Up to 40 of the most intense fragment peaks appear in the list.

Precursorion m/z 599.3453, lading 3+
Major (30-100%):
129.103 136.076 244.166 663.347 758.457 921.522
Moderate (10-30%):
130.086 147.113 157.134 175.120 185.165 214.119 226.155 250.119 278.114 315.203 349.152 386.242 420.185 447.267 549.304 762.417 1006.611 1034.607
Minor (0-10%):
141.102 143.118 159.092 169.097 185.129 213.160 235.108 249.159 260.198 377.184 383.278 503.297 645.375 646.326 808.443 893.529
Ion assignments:
ion	m/z
y1 +K	147.113
y2 +P	244.166
y3 +A	315.203
y4 +A	386.242
y5 +Y	549.304
y6 +N	663.347
y7 +V	762.417
b3 +LIR	383.278
b6 +LFD	758.457
b7 +Y	921.522
b8 +L	1034.607
y1-H2O	129.103
y1-NH3	130.086
y2-H2O	226.155
y6-NH3	646.326
a7	893.529
a8	1006.611
int(AP-CO)	141.102
int(AP)	169.097
int(LV-CO)	185.165
int(LV)	213.160
int(VN)	214.119
int(YA)	235.108
int(NY-CO)	250.119
int(NY)	278.114
int(NYA)	349.152
int(VNY)	377.184
immonium Y	136.076
Peptide: LIRLFDYLVNYAAPK
How sure: 0.99
Modifications: none | Theoretical neutral mass: 1795.0032 Da | Precursor mass error: +6.0 ppm | Share of listed intensity explained: 86% | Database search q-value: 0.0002

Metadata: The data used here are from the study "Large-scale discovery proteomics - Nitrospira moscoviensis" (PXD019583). The sample comes from Nitrospira moscoviensis. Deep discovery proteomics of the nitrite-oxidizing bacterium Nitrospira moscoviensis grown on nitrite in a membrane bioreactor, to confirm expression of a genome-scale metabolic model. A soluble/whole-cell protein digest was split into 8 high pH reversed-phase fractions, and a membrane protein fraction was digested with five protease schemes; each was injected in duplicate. Sample details: strain: M-1; genome: NZ_CP011801.1; material: cells; medium: NOB mineral salts medium with nitrite; setting: membrane bioreactor, steady state; extract: membrane protein fraction (DDM solubilised). Proteins were digested with trypsin. Measurements were performed with Q Exactive as the instrument.